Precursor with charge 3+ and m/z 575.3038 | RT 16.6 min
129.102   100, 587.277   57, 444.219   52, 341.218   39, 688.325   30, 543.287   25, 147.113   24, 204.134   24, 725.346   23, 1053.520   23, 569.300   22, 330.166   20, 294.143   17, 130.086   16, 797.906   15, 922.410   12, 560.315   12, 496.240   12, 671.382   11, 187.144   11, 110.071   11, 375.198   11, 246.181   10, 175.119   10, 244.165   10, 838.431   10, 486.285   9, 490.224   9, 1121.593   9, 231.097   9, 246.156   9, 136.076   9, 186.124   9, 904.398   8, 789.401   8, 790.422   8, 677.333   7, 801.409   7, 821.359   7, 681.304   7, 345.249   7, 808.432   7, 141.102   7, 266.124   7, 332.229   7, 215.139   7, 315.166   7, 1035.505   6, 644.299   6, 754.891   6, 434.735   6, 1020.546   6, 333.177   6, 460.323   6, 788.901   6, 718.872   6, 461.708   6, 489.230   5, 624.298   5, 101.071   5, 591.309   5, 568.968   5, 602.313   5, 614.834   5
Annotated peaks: {"y1": 147.11, "y2": 204.13, "y3": 333.18, "y4": 496.24, "y5": 624.30, "y6": 725.35, "y7": 838.43, "y10": 1053.52, "y11²⁺": 591.31, "b4": 444.22, "b5": 543.29, "b6": 671.38, "b12²⁺": 614.83, "b15²⁺": 789.40, "y1-H2O": 129.10, "y1-NH3": 130.09, "y2-H2O": 186.12, "y3-H2O": 315.17, "y10-H2O": 1035.51, "b9-H2O²⁺": 434.74, "precursor-H2O³⁺": 569.30, "immonium Q": 101.07, "immonium Y": 136.08}
Suggested sequence: TRADVKGGTLTQYEGK
P(correct): 99%
Lower-ranked matches: none close
Formula: C73H122N22O26
Precursor mass error: -0.3 ppm
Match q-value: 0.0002
Protein match: UTP--glucose-1-phosphate uridylyltransferase (UGP2, Q16851)

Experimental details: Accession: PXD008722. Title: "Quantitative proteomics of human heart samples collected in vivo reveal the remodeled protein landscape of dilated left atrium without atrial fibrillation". organism=Homo sapiens. The sample: material: right atrium biopsy; clinical group: mitral valve regurgitation; fraction: 11. Digest: trypsin. MS/MS on Q Exactive, fragmentation by HCD.